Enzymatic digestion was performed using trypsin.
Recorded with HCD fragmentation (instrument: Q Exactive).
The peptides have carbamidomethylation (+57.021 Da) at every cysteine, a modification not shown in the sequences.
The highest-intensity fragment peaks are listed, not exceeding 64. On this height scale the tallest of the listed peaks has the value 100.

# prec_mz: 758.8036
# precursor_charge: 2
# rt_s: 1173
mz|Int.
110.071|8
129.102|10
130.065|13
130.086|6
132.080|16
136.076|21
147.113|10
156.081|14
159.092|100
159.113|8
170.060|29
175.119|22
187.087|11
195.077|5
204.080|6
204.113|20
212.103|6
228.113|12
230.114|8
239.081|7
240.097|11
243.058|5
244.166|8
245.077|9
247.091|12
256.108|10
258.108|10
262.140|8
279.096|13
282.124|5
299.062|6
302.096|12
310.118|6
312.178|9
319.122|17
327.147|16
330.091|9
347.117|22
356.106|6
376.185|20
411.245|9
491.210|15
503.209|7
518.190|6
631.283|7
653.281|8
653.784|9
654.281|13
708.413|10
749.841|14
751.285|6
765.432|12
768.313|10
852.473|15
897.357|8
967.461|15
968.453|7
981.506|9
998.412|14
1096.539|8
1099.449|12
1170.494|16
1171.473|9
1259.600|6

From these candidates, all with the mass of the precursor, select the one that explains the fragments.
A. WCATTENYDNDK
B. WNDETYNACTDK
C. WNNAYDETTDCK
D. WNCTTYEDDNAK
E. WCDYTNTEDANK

A; WCATTENYDNDK. Matches (b and y ions) = 11 for A, 2 for B, 1 for C, 1 for D and 3 for E.

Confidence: very high, 99%
Annotation: y1-H2O (129.10) | y1-NH3 (130.09) | imm. Y (136.08) | y1 (147.11) | imm. W (159.09) | y2 (262.14) | a2 (319.12) | b2 (347.12) | y3 (376.19) | y4 (491.21) | y5 (654.28) | y6-NH3 (751.29) | y6 (768.31) | y7 (897.36) | y8 (998.41) | y9 (1099.45) | y10 (1170.49)
Probably mixed in: QEYDESGPSIVHR (2+, m/z 758.85): y1 (175.12) | b2 (258.11) | y2 (312.18) | y3 (411.25) | y6 (708.41) | y7 (765.43) | y8 (852.47) | y9 (981.51) | y10 (1096.54) | y11 (1259.60)